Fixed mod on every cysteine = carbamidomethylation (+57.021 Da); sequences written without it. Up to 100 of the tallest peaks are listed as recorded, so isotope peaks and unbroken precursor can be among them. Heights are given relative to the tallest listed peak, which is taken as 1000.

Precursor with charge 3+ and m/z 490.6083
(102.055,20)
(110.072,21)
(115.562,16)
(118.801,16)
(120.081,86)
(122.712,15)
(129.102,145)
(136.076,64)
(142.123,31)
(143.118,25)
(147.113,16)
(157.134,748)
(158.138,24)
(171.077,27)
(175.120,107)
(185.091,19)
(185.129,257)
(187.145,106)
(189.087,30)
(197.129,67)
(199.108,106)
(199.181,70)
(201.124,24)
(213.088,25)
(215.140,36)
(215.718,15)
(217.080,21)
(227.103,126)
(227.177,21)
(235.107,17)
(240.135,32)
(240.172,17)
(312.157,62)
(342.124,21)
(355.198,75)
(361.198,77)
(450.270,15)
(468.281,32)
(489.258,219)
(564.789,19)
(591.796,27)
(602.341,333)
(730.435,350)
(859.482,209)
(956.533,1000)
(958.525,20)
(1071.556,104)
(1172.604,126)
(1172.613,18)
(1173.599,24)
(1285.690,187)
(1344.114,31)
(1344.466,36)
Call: ALLTDPEKLQWR
Confidence: almost certain
Modified residues: none
Precursor error: -0.5 ppm
Bonds covered: 9 of 11
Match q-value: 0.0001
Neutral mass: 1468.803 Da
Residues the ladder does not order: A1-L2, L9-Q10
Matched peaks:
  102.055 Imm-E
  157.134 a2
  158.138 a2 isotope
  175.120 y1
  185.091 internal-DP-CO
  185.129 b2
  187.145 internal-LT-CO
  189.087 internal-TD-CO
  197.129 internal-LT-H2O
  199.108 internal-PE-CO
  199.181 internal-LL-CO
  213.088 internal-DP
  215.140 internal-LT
  217.080 internal-TD
  227.103 internal-PE
  227.177 internal-LL
  355.198 internal-PEK
  361.198 y2
  468.281 internal-PEKL
  602.341 y4
  730.435 y5
  859.482 y6
  956.533 y7
  1071.556 y8
  1172.604 y9
  1173.599 y9 isotope
  1285.690 y10

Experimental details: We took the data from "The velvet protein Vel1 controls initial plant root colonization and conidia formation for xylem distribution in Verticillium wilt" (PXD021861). In terms of species, the sample is from Verticillium dahliae JR2. Recorded for this sample: strain: JR2; material: mycelium; medium: potato dextrose medium; time: 72 h growth; extract: GFP-Trap affinity pull-down. Digestion of the proteins employed trypsin. Tandem mass spectra were obtained on Q Exactive HF. Fragment m/z values are singly charged equivalents where a charge could be assigned, and as recorded otherwise.